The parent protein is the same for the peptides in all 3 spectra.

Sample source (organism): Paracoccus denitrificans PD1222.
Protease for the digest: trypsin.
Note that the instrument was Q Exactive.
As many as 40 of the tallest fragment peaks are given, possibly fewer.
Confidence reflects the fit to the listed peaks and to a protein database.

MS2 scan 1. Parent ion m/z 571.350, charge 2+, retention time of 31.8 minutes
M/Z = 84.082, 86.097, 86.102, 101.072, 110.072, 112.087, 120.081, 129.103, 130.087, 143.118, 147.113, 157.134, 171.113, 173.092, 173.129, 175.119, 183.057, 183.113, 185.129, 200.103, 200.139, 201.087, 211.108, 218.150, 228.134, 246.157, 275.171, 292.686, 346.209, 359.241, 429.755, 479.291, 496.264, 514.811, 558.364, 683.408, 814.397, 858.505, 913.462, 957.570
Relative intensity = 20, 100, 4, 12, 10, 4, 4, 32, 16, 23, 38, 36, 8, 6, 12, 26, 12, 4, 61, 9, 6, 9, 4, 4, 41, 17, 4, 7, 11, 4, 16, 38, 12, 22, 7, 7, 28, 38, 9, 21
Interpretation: LAVGDKVIAGAK
Posterior probability: 99%
Ion assignments:
84.082,imm K-NH3
86.097,imm L/I
129.103,y1-H2O
130.087,y1-NH3
143.118,int AV-CO
147.113,y1
157.134,a2
171.113,int AV
185.129,b2
200.103,int AGA
200.139,y2-H2O
218.150,y2
228.134,int AVG
275.171,y3
346.209,y4
429.755,y9++
479.291,y10++
514.811,y11++
558.364,y6
683.408,b7
858.505,y9
957.570,y10

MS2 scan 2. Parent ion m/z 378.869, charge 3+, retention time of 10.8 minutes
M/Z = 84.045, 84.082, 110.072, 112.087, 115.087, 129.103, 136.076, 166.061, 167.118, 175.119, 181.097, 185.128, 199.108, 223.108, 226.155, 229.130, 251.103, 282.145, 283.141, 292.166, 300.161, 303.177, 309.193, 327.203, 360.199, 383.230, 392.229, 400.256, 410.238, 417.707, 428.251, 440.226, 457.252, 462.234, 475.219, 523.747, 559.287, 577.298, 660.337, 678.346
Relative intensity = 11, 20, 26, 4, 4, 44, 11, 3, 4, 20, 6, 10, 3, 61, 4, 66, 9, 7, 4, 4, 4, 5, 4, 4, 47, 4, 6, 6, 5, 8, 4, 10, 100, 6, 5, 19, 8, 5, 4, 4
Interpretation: SYKPTTPGQR
Posterior probability: 99%
Ion assignments:
84.045,imm Q-NH3
84.082,imm K-NH3
112.087,imm R-NH3
136.076,imm Y
175.119,y1
181.097,b3-H2O++
199.108,int PT
223.108,a2
226.155,int KP
229.130,y4++
251.103,b2
283.141,int PGQ
292.166,int YK
303.177,y2
309.193,int KPT-H2O
327.203,int KPT
360.199,y3
428.251,int KPTT
440.226,y4-NH3
457.252,y4
559.287,b5-H2O
577.298,b5
660.337,b6-H2O
678.346,b6

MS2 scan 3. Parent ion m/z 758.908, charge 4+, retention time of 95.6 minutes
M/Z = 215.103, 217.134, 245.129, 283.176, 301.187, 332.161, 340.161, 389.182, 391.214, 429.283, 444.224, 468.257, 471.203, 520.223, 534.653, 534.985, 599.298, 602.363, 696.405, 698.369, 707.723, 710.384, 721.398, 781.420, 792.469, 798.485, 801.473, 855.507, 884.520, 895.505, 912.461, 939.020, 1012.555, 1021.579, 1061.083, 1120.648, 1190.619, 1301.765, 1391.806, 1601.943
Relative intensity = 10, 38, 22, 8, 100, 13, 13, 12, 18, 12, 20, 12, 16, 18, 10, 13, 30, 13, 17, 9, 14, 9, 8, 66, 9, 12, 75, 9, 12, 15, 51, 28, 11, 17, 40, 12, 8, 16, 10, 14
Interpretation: VDVKPGNAMPFSGMPIGTIVHNVELKPGK
Posterior probability: 99%
Ion assignments:
215.103,b2
217.134,int PF-CO
245.129,int PF
283.176,y3-H2O
301.187,y3
332.161,int PFS
340.161,int PGNA
389.182,int PFSG
391.214,b8++
429.283,y4
471.203,int PGNAM
520.223,int PFSGM
534.653,y15+++
534.985,y15+++ 13C
696.405,y13++
707.723,y20+++
710.384,b7
781.420,b8
792.469,y15-H2O++
801.473,y15++
884.520,y8
895.505,y17++
912.461,b9
939.020,y18++
1012.555,y19++
1021.579,y9
1061.083,y20++
1120.648,y10
1391.806,y13
1601.943,y15
Probable co-eluting peptide: VANPAHLLATVDYGGPVTAVVGR, charge 3, m/z 759.75; its peaks: y6 602.363, y8 798.485, y9 855.507, y12 1190.619

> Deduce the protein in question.
Large ribosomal subunit protein uL2 (rplB, A1B030).

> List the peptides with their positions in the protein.
SYKPTTPGQR (5-14), LAVGDKVIAGAK (110-121), VDVKPGNAMPFSGMPIGTIVHNVELKPGK (122-150).

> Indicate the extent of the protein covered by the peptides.
51 out of 279 residues (18%).